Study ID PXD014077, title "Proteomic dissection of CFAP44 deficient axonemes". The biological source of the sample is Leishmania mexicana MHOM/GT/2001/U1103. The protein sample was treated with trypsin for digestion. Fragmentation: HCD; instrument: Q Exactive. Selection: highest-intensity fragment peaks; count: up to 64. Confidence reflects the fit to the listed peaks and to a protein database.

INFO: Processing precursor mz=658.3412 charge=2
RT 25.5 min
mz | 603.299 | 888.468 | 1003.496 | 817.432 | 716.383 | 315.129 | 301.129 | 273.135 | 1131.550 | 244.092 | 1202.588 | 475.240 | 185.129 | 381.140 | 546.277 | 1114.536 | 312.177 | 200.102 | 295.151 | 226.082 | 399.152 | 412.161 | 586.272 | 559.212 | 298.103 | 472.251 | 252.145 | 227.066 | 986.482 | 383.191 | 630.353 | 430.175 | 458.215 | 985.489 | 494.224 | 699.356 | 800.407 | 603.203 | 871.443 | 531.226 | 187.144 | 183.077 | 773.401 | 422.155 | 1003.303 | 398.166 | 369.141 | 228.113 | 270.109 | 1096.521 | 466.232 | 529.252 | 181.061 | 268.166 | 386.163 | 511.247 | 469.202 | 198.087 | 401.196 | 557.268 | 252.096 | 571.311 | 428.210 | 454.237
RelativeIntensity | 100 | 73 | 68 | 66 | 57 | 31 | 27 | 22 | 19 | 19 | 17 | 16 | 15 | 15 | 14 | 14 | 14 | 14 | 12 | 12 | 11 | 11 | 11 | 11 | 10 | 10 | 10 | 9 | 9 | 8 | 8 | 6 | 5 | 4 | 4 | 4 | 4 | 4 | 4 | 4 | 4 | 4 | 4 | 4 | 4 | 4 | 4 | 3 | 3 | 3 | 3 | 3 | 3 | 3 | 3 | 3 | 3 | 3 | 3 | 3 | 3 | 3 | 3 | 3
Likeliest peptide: IAQDATLGAYHR
Est. probability: 99%
Alternatives: none
Modifications: none | Molecular formula: C57H90N18O18 | Theoretical neutral mass: 1314.6680 Da | Error: -0.2 ppm | Matched intensity: 75% | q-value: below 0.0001 | Organism: Leishmania mexicana | Neutral mass: 1314.668 Da | Order taken from the database: H11-R12
Fragment ions:
y2: 312.177
y3: 475.240
y4: 546.277
y5: 603.299
y6: 716.383
y7: 817.432
y8: 888.468
y9: 1003.496
y10: 1131.550
y11: 1202.588
b2: 185.129
b4: 428.210
y2-17: 295.151
y3-17: 458.215
y4-17: 529.252
y5-17: 586.272
y6-17: 699.356
y7-17: 800.407
y8-17: 871.443
y9-18: 985.489
y10-17: 1114.536
y10-18^2+: 557.268
int AQ: 200.102
int QD: 244.092
int YH-28: 273.135
int YH: 301.129
int AQD: 315.129